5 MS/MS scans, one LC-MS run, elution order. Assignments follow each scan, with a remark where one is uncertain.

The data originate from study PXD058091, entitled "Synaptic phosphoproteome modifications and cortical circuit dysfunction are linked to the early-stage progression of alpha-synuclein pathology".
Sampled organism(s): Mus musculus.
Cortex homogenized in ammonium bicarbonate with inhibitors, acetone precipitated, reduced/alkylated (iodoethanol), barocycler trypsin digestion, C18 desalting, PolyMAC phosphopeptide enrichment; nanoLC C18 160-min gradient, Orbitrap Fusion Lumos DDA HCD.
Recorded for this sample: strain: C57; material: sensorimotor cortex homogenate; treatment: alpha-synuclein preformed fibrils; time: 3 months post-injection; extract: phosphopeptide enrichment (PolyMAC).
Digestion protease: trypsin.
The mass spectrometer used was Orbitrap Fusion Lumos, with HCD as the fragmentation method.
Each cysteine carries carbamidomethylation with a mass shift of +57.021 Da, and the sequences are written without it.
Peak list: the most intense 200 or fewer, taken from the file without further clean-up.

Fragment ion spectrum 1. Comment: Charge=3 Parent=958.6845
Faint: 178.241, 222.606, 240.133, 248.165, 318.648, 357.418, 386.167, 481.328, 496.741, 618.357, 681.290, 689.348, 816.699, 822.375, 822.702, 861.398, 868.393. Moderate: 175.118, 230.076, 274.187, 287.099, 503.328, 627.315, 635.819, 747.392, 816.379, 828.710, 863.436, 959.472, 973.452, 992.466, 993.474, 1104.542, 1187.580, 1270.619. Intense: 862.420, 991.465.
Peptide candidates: {"NDGVKES(ph)S(ph)ES(ph)T(ph)NTTIEDEDTKVR": "very low", "NDGVKES(ph)S(ph)ES(ph)TNT(ph)TIEDEDTKVR": "very low", "NDGVKES(ph)S(ph)ES(ph)TNTT(ph)IEDEDTKVR": "very low", "NDGVKES(ph)S(ph)EST(ph)NT(ph)TIEDEDTKVR": "very low"}
Peak labels (best match): 175.118 is y1; 274.187 is y2; 503.328 is y4; 618.357 is y5; 747.392 is y6; 862.420 is y7; 991.465 is y8; 1104.542 is y9; 230.076 is b2; 287.099 is b3; 386.167 is b4; 973.452 is y8-18; 1187.580 is y10-18; 992.466 is y8+i; 993.474 is y8+2i

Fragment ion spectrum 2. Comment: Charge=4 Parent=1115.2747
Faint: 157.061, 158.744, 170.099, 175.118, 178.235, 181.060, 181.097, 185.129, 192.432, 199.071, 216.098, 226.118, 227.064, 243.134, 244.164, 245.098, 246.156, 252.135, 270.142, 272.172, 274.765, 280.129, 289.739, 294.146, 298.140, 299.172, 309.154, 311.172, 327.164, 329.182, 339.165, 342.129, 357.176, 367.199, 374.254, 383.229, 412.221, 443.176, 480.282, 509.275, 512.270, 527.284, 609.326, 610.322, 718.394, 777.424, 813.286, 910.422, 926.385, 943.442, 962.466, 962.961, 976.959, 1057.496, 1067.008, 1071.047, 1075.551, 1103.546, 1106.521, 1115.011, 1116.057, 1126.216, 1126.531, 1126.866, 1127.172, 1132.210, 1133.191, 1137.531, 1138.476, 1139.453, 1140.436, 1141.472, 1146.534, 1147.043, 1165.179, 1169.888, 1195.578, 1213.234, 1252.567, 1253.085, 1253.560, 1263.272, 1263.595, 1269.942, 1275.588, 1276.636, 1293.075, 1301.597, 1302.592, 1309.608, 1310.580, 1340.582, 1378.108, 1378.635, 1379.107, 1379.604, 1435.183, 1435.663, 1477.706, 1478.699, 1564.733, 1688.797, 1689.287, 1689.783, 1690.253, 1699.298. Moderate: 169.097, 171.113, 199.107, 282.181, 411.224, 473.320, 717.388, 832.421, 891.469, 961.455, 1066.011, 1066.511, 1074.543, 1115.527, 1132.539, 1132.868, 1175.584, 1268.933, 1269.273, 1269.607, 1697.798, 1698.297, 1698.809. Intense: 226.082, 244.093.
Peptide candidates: {"ENIPTPALEPQTTVIHNPDGNKES(ph)TESSNTTIEDEDVKAR picked at isotope +1": "low", "ENIPTPALEPQTTVIHNPDGNKEST(ph)ESSNTTIEDEDVKAR picked at isotope +1": "very low", "ENIPTPALEPQTTVIHNPDGNKESTES(ph)SNTTIEDEDVKAR picked at isotope +1": "very low"}
Peak labels (best match): 175.118 is y1; 246.156 is y2; 374.254 is y3; 473.320 is y4; 717.388 is y6; 832.421 is y7; 961.455 is y8; 1074.543 is y9; 1175.584 is y10; 1276.636 is y11; 1477.706 is y13; 1564.733 is y14; 1301.597 is y35^3; 244.093 is b2; 357.176 is b3; 943.442 is y8-18; 1146.534 is y21-98^2; 1252.567 is y23-98^2; 1309.608 is y24-98^2; 1378.108 is y25-98^2; 1697.798 is y31-98^2; 226.082 is b2-18; 227.064 is b2-17; 339.165 is b3-18; 216.098 is a2; 329.182 is a3; 252.135 is int. TPA-18; 270.142 is int. TPA; 282.181 is int. PAL; 309.154 is int. PQT-18; 327.164 is int. PQT; 367.199 is int. PTPA; 383.229 is int. TPAL; 411.224 is int. PALE; 480.282 is int. PTPAL; 527.284 is int. PQTTV; 609.326 is int. PTPALE; 245.098 is b2+i; 718.394 is y6+i; 962.466 is y8+i; 1075.551 is y9+i; 1147.043 is y21-98^2+i; 1478.699 is y13+i; 1698.297 is y31-98^2+i; 1698.809 is y31-98^2+2i; 1699.298 is y31-98^2+3i

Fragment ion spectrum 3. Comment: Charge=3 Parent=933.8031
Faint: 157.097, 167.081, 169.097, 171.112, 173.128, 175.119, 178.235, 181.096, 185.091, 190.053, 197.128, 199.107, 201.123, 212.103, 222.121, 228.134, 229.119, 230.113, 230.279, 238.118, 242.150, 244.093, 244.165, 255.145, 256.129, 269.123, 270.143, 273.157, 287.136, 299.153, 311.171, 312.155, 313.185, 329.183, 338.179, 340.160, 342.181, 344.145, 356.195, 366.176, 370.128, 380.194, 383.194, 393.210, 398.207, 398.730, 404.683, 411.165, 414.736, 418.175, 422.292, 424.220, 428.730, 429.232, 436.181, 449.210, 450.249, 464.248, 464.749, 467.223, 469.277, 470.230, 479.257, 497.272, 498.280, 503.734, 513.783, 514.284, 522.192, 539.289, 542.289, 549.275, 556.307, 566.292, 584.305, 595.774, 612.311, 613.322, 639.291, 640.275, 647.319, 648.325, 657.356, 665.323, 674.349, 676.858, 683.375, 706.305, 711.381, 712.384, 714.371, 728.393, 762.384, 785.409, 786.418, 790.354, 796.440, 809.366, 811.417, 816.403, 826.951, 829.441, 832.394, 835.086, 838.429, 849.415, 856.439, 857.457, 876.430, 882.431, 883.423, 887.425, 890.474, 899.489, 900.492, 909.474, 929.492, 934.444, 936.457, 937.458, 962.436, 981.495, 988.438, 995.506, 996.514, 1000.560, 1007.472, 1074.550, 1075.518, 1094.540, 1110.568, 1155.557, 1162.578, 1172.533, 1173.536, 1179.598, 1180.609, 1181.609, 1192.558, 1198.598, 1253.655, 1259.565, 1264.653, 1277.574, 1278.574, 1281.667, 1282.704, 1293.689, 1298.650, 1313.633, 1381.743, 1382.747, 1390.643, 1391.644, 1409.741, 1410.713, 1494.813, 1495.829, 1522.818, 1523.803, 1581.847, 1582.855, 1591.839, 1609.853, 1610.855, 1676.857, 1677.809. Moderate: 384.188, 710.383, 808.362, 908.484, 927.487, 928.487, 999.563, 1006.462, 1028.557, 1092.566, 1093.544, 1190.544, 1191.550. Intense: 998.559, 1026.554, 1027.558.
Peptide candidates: not identified

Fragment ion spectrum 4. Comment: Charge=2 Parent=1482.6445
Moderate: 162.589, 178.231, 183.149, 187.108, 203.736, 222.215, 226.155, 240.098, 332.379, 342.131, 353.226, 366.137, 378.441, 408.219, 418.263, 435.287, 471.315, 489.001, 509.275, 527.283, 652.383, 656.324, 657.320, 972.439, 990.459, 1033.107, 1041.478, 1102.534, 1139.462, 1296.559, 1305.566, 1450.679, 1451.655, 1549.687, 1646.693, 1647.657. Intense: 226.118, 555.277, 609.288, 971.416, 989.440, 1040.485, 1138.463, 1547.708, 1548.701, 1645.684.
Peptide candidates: {"TPQSLEMMAIESPPPSEPAAAECQS(ph)PK picked at isotope +1": "fairly high"}
Peak labels: 1138.463 is y10; 1645.684 is y15; 527.283 is b5; 656.324 is b6; 989.440 is b9; 1102.534 is b10; 226.155 is y2-18; 1040.485 is y10-98; 1450.679 is y14-98; 1547.708 is y15-98; 509.275 is b5-18; 971.416 is b9-18; 555.277 is int. PQSLE; 1139.462 is y10+i; 1548.701 is y15-98+i; 1646.693 is y15+i

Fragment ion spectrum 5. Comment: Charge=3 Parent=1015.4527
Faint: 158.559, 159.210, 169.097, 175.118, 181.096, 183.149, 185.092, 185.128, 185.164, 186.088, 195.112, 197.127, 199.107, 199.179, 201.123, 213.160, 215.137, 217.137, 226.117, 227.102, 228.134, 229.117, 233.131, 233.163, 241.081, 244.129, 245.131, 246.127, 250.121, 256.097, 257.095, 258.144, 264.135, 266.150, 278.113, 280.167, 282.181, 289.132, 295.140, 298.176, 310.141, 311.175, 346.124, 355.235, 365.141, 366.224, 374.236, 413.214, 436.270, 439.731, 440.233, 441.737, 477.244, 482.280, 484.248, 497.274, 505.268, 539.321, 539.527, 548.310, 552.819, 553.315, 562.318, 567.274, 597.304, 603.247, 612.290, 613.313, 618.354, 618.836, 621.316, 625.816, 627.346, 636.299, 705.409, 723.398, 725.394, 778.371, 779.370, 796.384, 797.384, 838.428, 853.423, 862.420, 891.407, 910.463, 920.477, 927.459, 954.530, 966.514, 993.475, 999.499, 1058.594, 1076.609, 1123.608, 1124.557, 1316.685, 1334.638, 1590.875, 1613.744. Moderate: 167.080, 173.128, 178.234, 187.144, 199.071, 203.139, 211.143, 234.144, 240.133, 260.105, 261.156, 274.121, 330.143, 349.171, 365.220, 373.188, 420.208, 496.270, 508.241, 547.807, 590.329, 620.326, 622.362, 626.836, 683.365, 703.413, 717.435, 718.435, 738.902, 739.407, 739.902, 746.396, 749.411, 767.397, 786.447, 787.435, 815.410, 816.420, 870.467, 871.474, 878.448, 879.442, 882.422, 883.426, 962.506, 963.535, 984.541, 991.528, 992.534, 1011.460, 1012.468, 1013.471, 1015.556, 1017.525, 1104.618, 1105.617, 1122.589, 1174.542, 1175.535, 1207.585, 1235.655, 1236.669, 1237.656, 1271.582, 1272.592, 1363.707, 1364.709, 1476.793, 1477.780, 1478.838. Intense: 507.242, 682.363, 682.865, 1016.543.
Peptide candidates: {"VLS(ph)PLRS(ph)PPLLGSES(ph)PYEDFLSADSK": "medium", "VLS(ph)PLRS(ph)PPLLGS(ph)ESPYEDFLSADSK": "very low"}
Peak labels (best match): 234.144 is y2; 349.171 is y3; 420.208 is y4; 507.242 is y5; 620.326 is y6; 767.397 is y7; 882.422 is y8; 1011.460 is y9; 1174.542 is y10; 1271.582 is y11; 636.299 is y11^2; 213.160 is b2; 746.396 is b6; 282.181 is b3-98; 815.410 is b7-98; 505.268 is b9-98^2; 1122.589 is b10-98; 618.354 is b11-98^2; 185.164 is a2; 240.133 is int. LGS-18; 258.144 is int. LGS; 508.241 is y5+i; 816.420 is b7-98+i; 883.426 is y8+i; 1012.468 is y9+i; 1013.471 is y9+2i; 1175.535 is y10+i; 1272.592 is y11+i